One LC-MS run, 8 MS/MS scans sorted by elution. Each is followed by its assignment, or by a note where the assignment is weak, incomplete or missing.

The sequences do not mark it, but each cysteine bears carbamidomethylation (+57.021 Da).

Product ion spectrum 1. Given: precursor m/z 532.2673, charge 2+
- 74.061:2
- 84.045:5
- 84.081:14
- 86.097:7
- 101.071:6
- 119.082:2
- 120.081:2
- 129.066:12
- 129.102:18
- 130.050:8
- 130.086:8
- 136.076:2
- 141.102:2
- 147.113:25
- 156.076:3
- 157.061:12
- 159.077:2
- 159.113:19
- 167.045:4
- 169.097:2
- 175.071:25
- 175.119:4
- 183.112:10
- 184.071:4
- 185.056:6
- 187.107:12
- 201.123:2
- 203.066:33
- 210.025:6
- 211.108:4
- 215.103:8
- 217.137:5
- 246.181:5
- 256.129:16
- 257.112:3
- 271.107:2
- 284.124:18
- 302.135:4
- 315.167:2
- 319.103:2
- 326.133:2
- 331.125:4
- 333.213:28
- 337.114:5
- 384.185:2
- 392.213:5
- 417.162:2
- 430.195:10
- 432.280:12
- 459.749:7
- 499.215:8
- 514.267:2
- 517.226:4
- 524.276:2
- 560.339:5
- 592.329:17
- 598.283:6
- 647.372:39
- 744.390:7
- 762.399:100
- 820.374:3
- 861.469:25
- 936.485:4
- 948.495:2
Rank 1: N(deam)SVDSQVSVK 99%
Calculated mass: 1062.5193 Da
From protein: Protein smoothened (smo, P91682)
Taxon: Drosophila melanogaster
Precursor neutral mass: 1062.520 Da
Peak assignments: 147.113 = y1 +K; 246.181 = y2 +V; 333.213 = y3 +S; 432.280 = y4 +V; 560.339 = y5 +Q; 647.372 = y6 +S; 762.399 = y7 +D; 861.469 = y8 +V; 948.495 = y9 +S; 203.066 = b2 +N(deam)S; 302.135 = b3 +V; 417.162 = b4 +D; 129.102 = y1-H2O; 130.086 = y1-NH3; 744.390 = y7-H2O; 185.056 = b2-H2O; 284.124 = b3-H2O; 175.071 = a2; 159.113 = SV-CO internal; 169.097 = SV-H2O internal; 187.107 = SV internal; 215.103 = VD internal; 315.167 = SQV internal; 331.125 = DSQ internal; 430.195 = VDSQ internal; 84.045 = imm Q-NH3; 84.081 = imm K-NH3; 101.071 = imm Q

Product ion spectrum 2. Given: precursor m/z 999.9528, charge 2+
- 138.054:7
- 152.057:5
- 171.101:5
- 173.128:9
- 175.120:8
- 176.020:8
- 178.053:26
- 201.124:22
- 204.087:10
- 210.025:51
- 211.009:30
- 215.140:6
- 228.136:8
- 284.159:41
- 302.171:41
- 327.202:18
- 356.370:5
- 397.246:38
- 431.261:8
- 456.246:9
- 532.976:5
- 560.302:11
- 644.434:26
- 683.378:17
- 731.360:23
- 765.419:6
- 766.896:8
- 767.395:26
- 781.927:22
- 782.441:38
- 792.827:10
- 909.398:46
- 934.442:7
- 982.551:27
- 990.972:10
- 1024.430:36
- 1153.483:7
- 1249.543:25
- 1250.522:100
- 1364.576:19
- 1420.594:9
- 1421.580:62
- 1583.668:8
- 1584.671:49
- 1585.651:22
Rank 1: SITIYGNPEN(deam)CTNACKR 95%
Calculated mass: 1997.8935 Da
From protein: IGF-II mRNA-binding protein, isoform L (Imp, M9NF14)
Taxon: Drosophila melanogaster
Precursor neutral mass: 1997.891 Da
Peak assignments: 175.120 = y1 +R; 909.398 = y7; 1024.430 = y8 +N(deam); 1153.483 = y9 +E; 1364.576 = y11 +NP; 1421.580 = y12 +G; 1584.671 = y13 +Y; 792.827 = y13++; 201.124 = b2 +SI; 302.171 = b3 +T; 1250.522 = b11; 284.159 = b3-H2O; 397.246 = b4-H2O; 560.302 = b5-H2O; 731.360 = b7-H2O; 173.128 = a2; 215.140 = IT internal

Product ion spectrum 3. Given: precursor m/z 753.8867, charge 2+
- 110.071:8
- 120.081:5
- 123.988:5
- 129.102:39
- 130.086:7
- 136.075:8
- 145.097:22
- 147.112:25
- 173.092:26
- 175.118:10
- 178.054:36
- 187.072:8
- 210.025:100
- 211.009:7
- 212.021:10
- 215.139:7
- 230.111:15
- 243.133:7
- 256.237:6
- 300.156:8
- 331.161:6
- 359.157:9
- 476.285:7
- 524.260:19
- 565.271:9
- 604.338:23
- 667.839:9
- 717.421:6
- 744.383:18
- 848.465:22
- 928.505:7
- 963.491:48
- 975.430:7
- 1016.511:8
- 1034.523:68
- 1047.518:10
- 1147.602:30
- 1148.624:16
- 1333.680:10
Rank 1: TAGELADMLGAGSGKK isolated at M+1 99%
Calculated mass: 1504.7555 Da
Precursor neutral mass: 1505.759 Da (M+1 peak)
Peak assignments: 147.112 = y1 +K; 476.285 = y5; 604.338 = y7 +GA; 717.421 = y8 +L; 848.465 = y9 +M; 963.491 = y10 +D; 1034.523 = y11 +A; 1147.602 = y12 +L; 1333.680 = y14 +GE; 173.092 = b2 +TA; 230.111 = b3 +G; 359.157 = b4 +E; 129.102 = y1-H2O; 130.086 = y1-NH3; 1016.511 = y11-H2O; 145.097 = a2; 331.161 = a4; 744.383 = parent-H2O++; 187.072 = GE internal; 215.139 = EL-CO internal; 243.133 = EL internal; 300.156 = GEL internal

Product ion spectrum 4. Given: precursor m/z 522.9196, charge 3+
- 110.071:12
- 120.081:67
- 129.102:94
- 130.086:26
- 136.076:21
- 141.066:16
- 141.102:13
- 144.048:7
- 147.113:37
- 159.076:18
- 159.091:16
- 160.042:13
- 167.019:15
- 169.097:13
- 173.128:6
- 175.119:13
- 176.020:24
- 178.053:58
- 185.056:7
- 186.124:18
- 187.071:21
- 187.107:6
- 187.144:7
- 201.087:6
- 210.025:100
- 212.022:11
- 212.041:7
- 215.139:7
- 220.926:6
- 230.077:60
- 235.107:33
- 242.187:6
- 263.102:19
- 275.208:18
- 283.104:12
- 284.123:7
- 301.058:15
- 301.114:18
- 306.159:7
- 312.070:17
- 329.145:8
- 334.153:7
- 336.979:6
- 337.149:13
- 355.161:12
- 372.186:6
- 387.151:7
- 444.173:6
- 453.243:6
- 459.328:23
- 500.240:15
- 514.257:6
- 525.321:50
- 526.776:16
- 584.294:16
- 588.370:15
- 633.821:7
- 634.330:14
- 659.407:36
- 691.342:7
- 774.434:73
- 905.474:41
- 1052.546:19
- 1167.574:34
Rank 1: AN(deam)NVDFMDAEALKK 95%; ANN(deam)VDFMDAEALKK 5%
The doubt is over which residue is modified.
Calculated mass: 1565.7396 Da
From protein: Large ribosomal subunit protein uL1 (RpL10Ab, Q9VTP4)
Taxon: Drosophila melanogaster
Precursor neutral mass: 1565.737 Da
Peak assignments for the first candidate: 147.113 = y1 +K; 275.208 = y2 +K; 459.328 = y4 +AL; 588.370 = y5 +E; 659.407 = y6 +A; 774.434 = y7 +D; 905.474 = y8 +M; 453.243 = y8++; 1052.546 = y9 +F; 526.776 = y9++; 1167.574 = y10 +D; 584.294 = y10++; 633.821 = y11++ +V; 187.071 = b2 +AN(deam); 301.114 = b3 +N; 129.102 = y1-H2O; 130.086 = y1-NH3; 283.104 = b3-H2O; 159.076 = a2; 329.145 = N(deam)NV internal; 387.151 = DAEA internal; 444.173 = N(deam)NVD internal; 120.081 = imm F

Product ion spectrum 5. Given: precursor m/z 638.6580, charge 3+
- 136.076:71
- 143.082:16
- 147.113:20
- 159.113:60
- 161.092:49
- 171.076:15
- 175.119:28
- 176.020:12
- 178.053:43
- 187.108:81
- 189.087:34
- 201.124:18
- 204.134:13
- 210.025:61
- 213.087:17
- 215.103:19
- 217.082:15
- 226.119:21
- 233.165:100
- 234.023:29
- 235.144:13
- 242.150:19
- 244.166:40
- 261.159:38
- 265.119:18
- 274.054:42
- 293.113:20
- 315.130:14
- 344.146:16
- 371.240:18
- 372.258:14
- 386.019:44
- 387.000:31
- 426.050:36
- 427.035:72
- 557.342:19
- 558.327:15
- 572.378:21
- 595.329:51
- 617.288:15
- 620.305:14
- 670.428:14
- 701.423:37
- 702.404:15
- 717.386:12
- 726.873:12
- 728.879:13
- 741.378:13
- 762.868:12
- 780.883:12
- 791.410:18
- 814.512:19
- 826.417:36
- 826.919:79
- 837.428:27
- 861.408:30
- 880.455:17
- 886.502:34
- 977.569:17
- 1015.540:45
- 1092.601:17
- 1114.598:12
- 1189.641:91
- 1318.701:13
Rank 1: DVEINDLNAQVNDLRGK isolated at M+1 30%; DVEIN(deam)DLNAQVNDLRGK 25%
The 1 Da shift has two readings: isotope or deamidation.
Precursor neutral mass: 1912.952 Da (M+1 peak)
Peak assignments for the first candidate: 147.113 = y1 +K; 204.134 = y2 +G; 1114.598 = y10; 728.879 = y13++ +NDL; 215.103 = b2 +DV; 344.146 = b3 +E; 187.108 = a2

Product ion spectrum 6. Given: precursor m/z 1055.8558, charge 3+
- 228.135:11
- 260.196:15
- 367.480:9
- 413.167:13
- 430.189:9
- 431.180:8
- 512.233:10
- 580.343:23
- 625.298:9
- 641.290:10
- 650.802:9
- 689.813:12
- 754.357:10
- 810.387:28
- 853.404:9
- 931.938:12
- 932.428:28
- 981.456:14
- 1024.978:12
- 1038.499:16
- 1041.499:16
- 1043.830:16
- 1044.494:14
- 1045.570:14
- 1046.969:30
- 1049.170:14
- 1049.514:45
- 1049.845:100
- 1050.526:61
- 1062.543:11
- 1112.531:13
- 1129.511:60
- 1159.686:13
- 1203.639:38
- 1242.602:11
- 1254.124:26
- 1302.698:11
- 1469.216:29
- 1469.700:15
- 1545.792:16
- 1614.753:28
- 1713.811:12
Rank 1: RQAEQELADAHEQLNEVSAQNASISAAKR isolated at M+1 90%
Calculated mass: 3163.5606 Da
Precursor neutral mass: 3164.546 Da (M+1 peak)
Peak assignments: 1045.570 = y10; 1203.639 = y12 +SA; 1302.698 = y13 +V; 1545.792 = y15 +NE; 1062.543 = y20++; 1041.499 = b9; 1112.531 = b10 +A; 625.298 = b11++ +H; 689.813 = b12++ +E; 810.387 = b14++ +QL; 931.938 = b16++ +NE; 981.456 = b17++ +V; 1024.978 = b18++ +S; 1049.514 = parent-H2O+++; 1049.845 = parent-NH3+++; 228.135 = LN internal; 430.189 = NEVS internal

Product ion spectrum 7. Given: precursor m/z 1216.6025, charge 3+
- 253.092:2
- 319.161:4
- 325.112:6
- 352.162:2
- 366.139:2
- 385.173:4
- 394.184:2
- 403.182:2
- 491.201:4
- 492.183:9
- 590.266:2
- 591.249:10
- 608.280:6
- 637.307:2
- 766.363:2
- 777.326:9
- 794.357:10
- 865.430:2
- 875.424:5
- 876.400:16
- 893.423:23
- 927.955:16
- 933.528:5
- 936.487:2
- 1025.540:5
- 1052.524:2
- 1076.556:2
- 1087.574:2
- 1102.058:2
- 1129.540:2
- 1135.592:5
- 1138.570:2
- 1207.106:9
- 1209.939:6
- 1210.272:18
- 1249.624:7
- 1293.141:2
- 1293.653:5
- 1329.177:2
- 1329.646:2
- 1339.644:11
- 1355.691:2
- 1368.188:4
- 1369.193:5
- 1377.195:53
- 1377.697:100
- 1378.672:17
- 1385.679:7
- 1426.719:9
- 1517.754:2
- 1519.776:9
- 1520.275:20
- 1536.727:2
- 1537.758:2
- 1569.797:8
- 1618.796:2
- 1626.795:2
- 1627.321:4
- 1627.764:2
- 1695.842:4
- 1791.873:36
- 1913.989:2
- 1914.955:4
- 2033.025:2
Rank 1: QQHDVWVPASPSYTPPGAVIAGHDSDRTPIYAGR isolated at M+2 90%
Calculated mass: 3644.7760 Da
Precursor neutral mass: 3646.786 Da (M+2 peak)
Peak assignments: 933.528 = y8; 1135.592 = y10 +SD; 1025.540 = y20++; 1249.624 = y24++; 1293.141 = y25++ +S; 1377.195 = y27++ +PA; 1426.719 = y28++ +V; 1519.776 = y29++ +W; 1626.795 = y31++ +DV; 394.184 = b3 +QQH; 608.280 = b5 +DV; 794.357 = b6 +W; 893.423 = b7 +V; 2033.025 = y20-NH3; 1368.188 = y27-H2O++; 491.201 = b4-H2O; 492.183 = b4-NH3; 590.266 = b5-H2O; 591.249 = b5-NH3; 777.326 = b6-NH3; 875.424 = b7-H2O; 876.400 = b7-NH3; 766.363 = a6; 865.430 = a7; 1209.939 = parent-H2O+++; 1210.272 = parent-NH3+++; 253.092 = HD internal; 352.162 = HDV internal; 1293.653 = y25++ iso1; 1377.697 = y27++ iso1; 1520.275 = y29++ iso1

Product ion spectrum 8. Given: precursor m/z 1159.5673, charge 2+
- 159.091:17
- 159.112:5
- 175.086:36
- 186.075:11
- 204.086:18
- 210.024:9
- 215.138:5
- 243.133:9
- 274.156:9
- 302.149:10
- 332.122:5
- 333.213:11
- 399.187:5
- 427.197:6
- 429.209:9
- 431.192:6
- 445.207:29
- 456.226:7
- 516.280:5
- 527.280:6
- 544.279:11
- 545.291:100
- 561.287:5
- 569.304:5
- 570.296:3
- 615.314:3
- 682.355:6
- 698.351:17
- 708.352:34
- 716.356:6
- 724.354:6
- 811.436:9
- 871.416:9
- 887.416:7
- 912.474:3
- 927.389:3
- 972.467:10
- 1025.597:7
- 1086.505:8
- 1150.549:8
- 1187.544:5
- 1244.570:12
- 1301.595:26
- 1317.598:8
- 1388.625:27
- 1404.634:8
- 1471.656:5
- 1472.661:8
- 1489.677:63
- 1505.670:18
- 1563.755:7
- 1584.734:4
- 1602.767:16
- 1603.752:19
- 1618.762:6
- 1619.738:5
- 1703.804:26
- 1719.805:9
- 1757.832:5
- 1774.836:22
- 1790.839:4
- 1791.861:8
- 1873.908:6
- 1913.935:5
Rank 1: RLEW(ox)VASISSGGSTYYPDSVK 35%
Precursor neutral mass: 2317.120 Da
Peak assignments: 333.213 = y3 +SVK; 545.291 = y5 +PD; 708.352 = y6 +Y; 871.416 = y7 +Y; 972.467 = y8 +T; 1618.762 = y16; 724.354 = b14++; 887.416 = b16++ +YY; 1086.505 = b20++; 527.280 = y5-H2O; 682.355 = b5-H2O; 1150.549 = parent-H2O++; 399.187 = PDSV internal; 427.197 = LEW(ox)-H2O internal; 431.192 = EW(ox)V internal; 445.207 = LEW(ox) internal; 159.091 = imm W

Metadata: This sample is of Drosophila melanogaster origin. Anti-Myc µMACS immunoprecipitation from whole larval lysate, SDS elution, trypsin digestion, nanoLC-MS/MS on EASY-nLC 1000 with Q Exactive Plus; Mascot/Proline identification, spectral-count quantification with an edgeR negative-binomial test. Sample details: material: whole larvae lysate; extract: anti-Myc immunoprecipitation. Digestion enzyme: trypsin.